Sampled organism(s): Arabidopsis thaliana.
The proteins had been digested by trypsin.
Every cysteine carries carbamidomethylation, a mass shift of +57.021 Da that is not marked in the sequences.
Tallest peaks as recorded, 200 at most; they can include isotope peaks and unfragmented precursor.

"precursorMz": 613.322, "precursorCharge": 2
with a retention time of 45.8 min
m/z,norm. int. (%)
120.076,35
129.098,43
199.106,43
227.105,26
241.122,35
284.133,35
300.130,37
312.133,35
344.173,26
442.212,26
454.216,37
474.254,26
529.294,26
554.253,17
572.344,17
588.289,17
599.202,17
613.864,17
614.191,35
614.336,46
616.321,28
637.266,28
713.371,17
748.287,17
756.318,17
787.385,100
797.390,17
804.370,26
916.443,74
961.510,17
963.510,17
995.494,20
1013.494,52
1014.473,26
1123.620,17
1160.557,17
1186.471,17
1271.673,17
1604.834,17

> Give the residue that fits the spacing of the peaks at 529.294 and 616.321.
The gap comes to 87.027. The residue that fits is serine (S), residue mass 87.032.

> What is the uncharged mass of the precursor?
1224.629 Da; that is (m/z − 1.00728) times 2.

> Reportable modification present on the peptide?
Modifications to report: none.

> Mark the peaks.
y2-NH3 at 344.173, int SAPW at 442.212, y4 at 529.294, y5 at 616.321, y7 at 787.385, y8 at 916.443, y9-H2O at 995.494, y9 at 1013.494

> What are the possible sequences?
IVPEGNSAPWR
Confidence: very high

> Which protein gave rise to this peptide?
(thale cress) hypothetical protein (AT9943_LOCUS1829, A0A7G2DV10), residues 608 to 618; number of other genes with the same peptide: 5.